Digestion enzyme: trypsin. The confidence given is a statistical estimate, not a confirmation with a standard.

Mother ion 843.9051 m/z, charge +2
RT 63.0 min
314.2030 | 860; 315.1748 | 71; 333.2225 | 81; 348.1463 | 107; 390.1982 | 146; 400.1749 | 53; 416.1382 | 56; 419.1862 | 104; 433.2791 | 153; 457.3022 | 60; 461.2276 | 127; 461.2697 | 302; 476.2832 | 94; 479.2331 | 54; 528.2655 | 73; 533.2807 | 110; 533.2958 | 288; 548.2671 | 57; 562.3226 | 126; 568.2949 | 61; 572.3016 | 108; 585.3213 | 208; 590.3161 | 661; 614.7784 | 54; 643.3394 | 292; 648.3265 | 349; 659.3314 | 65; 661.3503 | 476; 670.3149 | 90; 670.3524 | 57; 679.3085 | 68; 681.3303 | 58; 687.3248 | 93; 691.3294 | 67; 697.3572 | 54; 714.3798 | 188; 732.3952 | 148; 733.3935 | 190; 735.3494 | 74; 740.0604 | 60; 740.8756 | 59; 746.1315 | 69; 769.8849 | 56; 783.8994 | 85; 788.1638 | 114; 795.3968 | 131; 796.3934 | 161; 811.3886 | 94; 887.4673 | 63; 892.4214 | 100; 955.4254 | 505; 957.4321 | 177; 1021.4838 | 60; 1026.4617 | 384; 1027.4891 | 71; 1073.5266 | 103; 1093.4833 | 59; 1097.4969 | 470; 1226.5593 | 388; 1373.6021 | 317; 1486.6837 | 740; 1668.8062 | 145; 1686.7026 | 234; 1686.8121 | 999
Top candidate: TVLFEAAC(+57.02)FDGTSIR
Confidence in the match: very strong, 99%
Precursor error: -7.5 ppm; Cleavages seen: 10 of 14; Order not shown by the fragments: T1-V2, T12-R15
Annotated peaks:
b3: 314.2030
internal LFE: 390.1982
a4: 433.2791
b4: 461.2697
y4: 476.2832
y5: 533.2958
a5: 562.3226
b5-H2O: 572.3016
b5: 590.3161
b6-H2O: 643.3394
y6: 648.3265
b6: 661.3503
y12++: 687.3248
b7-H2O: 714.3798
b7: 732.3952
y13-NH3++: 735.3494
y7: 795.3968
b8: 892.4214
y8: 955.4254
b9-H2O: 1021.4838
y9: 1026.4617
y10: 1097.4969
y11: 1226.5593
y12: 1373.6021
y13: 1486.6837
precursor: 1686.8121